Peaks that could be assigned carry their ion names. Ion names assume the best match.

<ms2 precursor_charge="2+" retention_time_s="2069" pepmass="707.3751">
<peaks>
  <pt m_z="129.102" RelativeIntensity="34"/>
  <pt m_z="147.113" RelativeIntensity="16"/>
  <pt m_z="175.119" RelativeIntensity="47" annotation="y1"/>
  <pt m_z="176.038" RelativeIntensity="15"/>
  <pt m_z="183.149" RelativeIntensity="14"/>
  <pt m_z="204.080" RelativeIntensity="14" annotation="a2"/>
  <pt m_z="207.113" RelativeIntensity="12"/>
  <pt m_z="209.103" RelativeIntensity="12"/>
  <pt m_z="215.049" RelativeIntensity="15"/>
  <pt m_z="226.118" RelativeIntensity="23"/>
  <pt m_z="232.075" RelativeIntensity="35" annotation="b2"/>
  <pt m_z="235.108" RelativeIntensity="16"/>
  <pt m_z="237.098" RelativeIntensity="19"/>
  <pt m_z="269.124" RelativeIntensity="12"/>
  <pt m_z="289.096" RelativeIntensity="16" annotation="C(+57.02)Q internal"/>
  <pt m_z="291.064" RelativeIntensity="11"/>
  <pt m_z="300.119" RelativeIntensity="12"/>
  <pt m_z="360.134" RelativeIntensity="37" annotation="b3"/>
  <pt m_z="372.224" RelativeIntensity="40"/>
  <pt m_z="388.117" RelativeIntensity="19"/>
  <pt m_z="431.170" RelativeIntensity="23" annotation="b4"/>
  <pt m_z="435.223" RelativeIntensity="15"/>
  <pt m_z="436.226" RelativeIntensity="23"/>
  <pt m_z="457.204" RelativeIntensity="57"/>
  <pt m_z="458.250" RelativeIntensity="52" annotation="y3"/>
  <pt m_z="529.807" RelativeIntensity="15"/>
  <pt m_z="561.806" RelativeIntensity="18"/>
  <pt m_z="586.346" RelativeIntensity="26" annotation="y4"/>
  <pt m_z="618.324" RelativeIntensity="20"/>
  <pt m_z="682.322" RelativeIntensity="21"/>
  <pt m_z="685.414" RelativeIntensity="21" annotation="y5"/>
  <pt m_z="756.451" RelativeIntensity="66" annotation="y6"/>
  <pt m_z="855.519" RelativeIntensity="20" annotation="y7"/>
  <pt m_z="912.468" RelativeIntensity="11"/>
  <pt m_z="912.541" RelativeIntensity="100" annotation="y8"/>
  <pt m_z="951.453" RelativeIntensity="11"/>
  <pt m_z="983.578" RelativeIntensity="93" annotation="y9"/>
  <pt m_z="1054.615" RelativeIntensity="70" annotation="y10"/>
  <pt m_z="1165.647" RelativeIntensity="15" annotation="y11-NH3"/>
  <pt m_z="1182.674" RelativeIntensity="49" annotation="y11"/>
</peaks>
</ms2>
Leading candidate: AC(+57.02)QAAGVAVKPWR [secure]
Chemical formula: C62H100N20O16S
Error: +0.7 ppm
Bond coverage: 10 of 12
Source protein: IgGFc-binding protein (FCGBP, Q9Y6R7)
Location: 5100-5112
Taxon: Homo sapiens
Residues the ladder does not order: A1-C2, P11-W12

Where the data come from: The sample was prepared from Homo sapiens. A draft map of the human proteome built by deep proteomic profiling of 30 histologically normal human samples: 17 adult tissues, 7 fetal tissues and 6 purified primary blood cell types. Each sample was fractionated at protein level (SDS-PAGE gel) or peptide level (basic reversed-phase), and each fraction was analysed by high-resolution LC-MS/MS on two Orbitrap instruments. Conditions of this sample: clinical group: histologically normal; time: fetal; material: gut; extract: basic reversed-phase peptide fractionation; method: basic reversed-phase fractionation, LTQ Orbitrap Elite; fraction: 08. Acquired with HCD fragmentation.